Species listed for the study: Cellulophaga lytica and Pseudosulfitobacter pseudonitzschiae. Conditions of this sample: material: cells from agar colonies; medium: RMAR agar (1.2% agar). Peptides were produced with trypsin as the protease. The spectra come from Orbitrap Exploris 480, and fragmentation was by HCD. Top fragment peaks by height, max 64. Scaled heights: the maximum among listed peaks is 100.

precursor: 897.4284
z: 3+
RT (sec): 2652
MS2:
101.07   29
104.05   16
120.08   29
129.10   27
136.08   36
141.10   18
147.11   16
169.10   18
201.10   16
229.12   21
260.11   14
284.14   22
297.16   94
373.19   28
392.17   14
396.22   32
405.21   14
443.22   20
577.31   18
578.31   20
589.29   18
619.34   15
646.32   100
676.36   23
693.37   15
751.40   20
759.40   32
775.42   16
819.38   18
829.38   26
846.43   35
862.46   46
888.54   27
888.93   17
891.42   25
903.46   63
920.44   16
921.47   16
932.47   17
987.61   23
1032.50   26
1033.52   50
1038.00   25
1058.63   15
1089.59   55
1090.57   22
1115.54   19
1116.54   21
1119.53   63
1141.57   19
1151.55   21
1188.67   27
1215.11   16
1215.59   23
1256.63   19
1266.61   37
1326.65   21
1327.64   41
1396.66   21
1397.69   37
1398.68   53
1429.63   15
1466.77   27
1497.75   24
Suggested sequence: LTKFEPWMPMYFSEGSIGGDIER, near certain, 99%
Modifications: none | Molecular formula: C123H180N28O36S2 | Monoisotopic mass: 2689.2556 Da | Mass error: +2.9 ppm | Backbone bonds with an ion: 10 of 22 | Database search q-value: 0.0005 | From protein: Glutaryl-7-aminocephalosporanic-acid acylase (Celly_0876, F0RD21) | Position in protein: 145-167 | Species: Cellulophaga lytica | Termini: one end was not made by the enzyme
Fragment ions: 104.05 is imm(M) | 120.08 is imm(F) | 136.08 is imm(Y) | 392.17 is internal PMY | 589.29 is y5 | 619.34 is b5 | 646.32 is y6 | 759.40 is y7 | 829.38 is y15++ | 846.43 is y8 | 891.42 is precursor-H2O+++ | 903.46 is y9 | 1032.50 is y10 | 1033.52 is b8 | 1119.53 is y11 | 1266.61 is y12